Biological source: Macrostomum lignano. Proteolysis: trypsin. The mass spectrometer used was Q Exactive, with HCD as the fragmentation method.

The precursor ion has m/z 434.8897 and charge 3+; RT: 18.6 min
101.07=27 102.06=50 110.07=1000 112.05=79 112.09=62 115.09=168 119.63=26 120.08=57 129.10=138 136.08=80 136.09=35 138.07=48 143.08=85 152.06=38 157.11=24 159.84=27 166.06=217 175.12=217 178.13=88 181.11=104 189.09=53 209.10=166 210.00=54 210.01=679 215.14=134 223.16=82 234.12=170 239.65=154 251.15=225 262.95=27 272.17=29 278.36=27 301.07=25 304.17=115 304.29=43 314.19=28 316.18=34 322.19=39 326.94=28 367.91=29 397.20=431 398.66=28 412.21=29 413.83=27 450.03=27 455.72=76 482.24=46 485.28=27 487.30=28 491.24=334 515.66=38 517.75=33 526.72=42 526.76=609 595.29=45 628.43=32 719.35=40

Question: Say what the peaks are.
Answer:
  175.12 y1 +R
  239.65 y3²⁺ +FR
  304.17 y4²⁺ +E
  412.21 y6²⁺ +SE
  455.72 y7²⁺ +S
  491.24 y8²⁺ +A
  526.76 y9²⁺ +A
  595.29 y10²⁺ +H
  397.20 y10³⁺
  251.15 b2 +IH
  322.19 b3 +A
  157.11 y1-H2O
  314.19 y2-NH3
  719.35 y5-NH3
  482.24 y8-H2O²⁺
  517.75 y9-H2O²⁺
  223.16 a2
  115.09 internal AA-CO
  143.08 internal AA
  181.11 internal HA-CO
  209.10 internal HA
  102.06 E immonium
  110.07 H immonium
  112.09 R-NH3 immonium
  120.08 F immonium

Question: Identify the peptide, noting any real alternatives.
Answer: IHAASSEEFRR
Posterior probability: 99%